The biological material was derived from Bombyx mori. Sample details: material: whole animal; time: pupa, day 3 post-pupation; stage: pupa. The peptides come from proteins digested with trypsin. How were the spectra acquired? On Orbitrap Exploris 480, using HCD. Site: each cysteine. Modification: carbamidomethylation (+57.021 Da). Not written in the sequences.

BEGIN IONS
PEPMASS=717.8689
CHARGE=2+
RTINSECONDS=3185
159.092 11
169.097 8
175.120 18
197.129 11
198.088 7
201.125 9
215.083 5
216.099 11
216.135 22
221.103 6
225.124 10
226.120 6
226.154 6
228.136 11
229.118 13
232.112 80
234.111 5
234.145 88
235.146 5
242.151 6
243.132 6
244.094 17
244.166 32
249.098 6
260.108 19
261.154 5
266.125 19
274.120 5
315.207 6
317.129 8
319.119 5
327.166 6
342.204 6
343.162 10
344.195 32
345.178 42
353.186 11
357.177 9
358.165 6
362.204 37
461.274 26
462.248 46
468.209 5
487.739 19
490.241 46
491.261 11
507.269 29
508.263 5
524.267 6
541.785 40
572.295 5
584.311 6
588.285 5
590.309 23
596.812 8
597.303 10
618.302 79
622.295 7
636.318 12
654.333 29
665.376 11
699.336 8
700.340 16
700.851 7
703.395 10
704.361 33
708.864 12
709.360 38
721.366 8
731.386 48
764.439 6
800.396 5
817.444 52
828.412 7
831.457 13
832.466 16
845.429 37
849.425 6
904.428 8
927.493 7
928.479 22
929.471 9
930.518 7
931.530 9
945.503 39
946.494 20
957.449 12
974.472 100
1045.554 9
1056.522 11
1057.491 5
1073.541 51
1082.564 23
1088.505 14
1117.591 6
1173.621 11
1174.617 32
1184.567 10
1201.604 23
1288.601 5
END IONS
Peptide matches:
  (-17.03)-QLQHQLNEVQSK | 0.99
Modified residues: cyclisation to pyroglutamate on the N-terminus
Elemental formula: C61H99N19O21
Precursor error: -2.1 ppm
Explained intensity: 67%
Cleavages seen: 9 of 11
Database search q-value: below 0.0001
Precursor neutral mass: 1433.723 Da
Order not fixed by the main ion series: Q1-L2, S11-K12
Assignments: 197.129 = a2; 198.088 = internal QS-H2O; 201.125 = internal EV-CO; 216.099 = internal QS; 216.135 = y2-H2O; 225.124 = b2; 228.136 = internal LN; 229.118 = internal EV; 234.145 = y2; 242.151 = internal LQ; 244.094 = internal NE; 266.125 = internal QH; 343.162 = internal NEV; 344.195 = y3-H2O; 345.178 = y3-NH3; 353.186 = b3; 357.177 = internal LNE; 362.204 = y3; 461.274 = y4; 462.248 = a4; 487.739 = b8++; 490.241 = b4; 507.269 = internal LQHQ; 541.785 = y9++; 590.309 = a5; 596.812 = y10-H2O++; 597.303 = y10-NH3++; 618.302 = b5; 703.395 = a6; 704.361 = y6; 708.864 = prec-H2O++; 709.360 = prec-NH3++; 731.386 = b6; 817.444 = y7; 845.429 = b7; 927.493 = y8-H2O; 928.479 = y8-NH3; 945.503 = y8; 957.449 = b8-NH3; 974.472 = b8; 1056.522 = b9-NH3; 1073.541 = b9; 1082.564 = y9; 1184.567 = b10-NH3; 1201.604 = b10